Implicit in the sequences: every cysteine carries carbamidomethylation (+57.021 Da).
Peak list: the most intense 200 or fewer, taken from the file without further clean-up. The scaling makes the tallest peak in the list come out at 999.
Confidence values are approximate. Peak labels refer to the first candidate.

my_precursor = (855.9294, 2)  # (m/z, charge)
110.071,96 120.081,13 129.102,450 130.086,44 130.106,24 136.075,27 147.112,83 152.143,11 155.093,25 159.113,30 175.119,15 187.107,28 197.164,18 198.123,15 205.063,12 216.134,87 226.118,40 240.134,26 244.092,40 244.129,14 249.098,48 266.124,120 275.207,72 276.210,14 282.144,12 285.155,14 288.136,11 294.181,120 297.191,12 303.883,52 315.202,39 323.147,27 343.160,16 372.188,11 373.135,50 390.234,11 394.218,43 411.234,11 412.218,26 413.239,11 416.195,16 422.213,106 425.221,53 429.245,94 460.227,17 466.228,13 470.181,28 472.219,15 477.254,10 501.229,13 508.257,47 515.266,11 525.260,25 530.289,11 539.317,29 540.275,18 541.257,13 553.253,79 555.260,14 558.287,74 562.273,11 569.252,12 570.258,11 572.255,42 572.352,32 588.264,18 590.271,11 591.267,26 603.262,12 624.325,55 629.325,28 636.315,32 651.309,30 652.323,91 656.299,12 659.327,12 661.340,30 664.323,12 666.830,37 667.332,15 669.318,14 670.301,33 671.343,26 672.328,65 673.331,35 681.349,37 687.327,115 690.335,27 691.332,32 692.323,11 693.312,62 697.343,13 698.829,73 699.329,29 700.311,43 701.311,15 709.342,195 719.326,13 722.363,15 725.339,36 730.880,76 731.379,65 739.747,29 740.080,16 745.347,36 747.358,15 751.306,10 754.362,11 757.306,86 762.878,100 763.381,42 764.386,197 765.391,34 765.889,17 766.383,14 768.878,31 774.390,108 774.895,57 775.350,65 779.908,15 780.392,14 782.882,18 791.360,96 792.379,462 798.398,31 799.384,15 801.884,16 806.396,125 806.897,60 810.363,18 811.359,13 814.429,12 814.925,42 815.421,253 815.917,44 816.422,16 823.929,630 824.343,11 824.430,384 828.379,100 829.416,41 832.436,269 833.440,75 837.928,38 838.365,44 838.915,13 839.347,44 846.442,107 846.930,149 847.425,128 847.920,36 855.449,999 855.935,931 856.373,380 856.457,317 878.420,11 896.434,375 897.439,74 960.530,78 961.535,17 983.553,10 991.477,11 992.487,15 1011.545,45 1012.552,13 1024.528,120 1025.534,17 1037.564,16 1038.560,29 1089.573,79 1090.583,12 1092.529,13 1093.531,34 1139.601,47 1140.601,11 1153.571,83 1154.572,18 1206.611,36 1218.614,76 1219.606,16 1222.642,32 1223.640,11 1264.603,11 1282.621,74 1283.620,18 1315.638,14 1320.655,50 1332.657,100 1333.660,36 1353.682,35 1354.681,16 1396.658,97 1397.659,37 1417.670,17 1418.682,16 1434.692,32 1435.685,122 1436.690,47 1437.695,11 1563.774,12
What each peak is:
ion	m/z
F immonium	120.081
y1-H2O	129.102
y1-NH3	130.086
y1-H2O isotope	130.106
y1	147.112
a2	159.113
b2	187.107
y2	294.181
b3-H2O	297.191
b3	315.202
int KNE	372.188
int NEE	373.135
b4-H2O	411.234
b4-NH3	412.218
y3	425.221
b4	429.245
int PVQM[+15.9949]	472.219
int KNEE	501.229
y4-CH4SO	508.257
a5	530.289
b5-H2O	540.275
b5-NH3	541.257
b5	558.287
y4	572.255
int PVQM[+15.9949]M	603.262
y5-CH4SO	636.315
y11-CH4SO 2+	666.830
y11-CH4SO 2+ isotope	667.332
b6-H2O	669.318
b6-NH3	670.301
b6	687.327
y11 2+	698.829
y11 2+ isotope	699.329
y5	700.311
y5 isotope	701.311
b12 2+	709.342
y12-CH4SO 2+	730.880
y12-CH4SO 2+ isotope	731.379
y12-NH3 2+	754.362
y12 2+	762.878
y12 2+ isotope	763.381
b13 2+	782.882
b7-NH3	798.398
y6	799.384
y13 2+	806.396
y13 2+ isotope	806.897
b7	815.421
b7 isotope	816.422
prec-CH4SO 2+	823.929
prec-CH4SO 2+ isotope	824.430
y7-CH4SO	832.436
y7-CH4SO isotope	833.440
prec-H2O 2+	846.930
prec-H2O 2+ isotope	847.425
prec-H2O 2+ 2nd isotope	847.920
prec 2+	855.935
y7	896.434
y7 isotope	897.439
y8-CH4SO	960.530
y8-CH4SO isotope	961.535
a9	983.553
b9	1011.545
b9 isotope	1012.552
y8	1024.528
y8 isotope	1025.534
y9-CH4SO	1089.573
y9-CH4SO isotope	1090.583
b10	1139.601
b10 isotope	1140.601
y9	1153.571
y9 isotope	1154.572
y10-CH4SO	1218.614
b11-CH4SO	1222.642
b11-CH4SO isotope	1223.640
y10-H2O	1264.603
y10	1282.621
y10 isotope	1283.620
y11-CH4SO	1332.657
y11-CH4SO isotope	1333.660
b12-CH4SO	1353.682
b12-CH4SO isotope	1354.681
y11	1396.658
y11 isotope	1397.659
b12	1417.670
b12 isotope	1418.682
Peptide call: VSKNEEKPVQM[+15.9949]MFK
Match probability: 95%
Modifications: oxidation on M11; Molecular formula: C74H123N19O23S2; Precursor error: -2.2 ppm; Intensity explained: 54%; Bonds covered: 13 of 13; Protein match: Serpin B6 (SERPINB6, P35237); Protein positions: 189-202; Protein's organism: Homo sapiens; Order taken from the database: none
Probable second peptide in the scan: LRTEGDGVYTLNDKK, charge 2, m/z 854.95; its peaks: y2 275.207, y3 390.234, b6 672.328, b9 991.477, y9 1037.564, b10 1092.529

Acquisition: Sample species: Homo sapiens. Proteins were subjected to digestion with trypsin. Mass spectrometer: Q Exactive. Fragmentation method: HCD.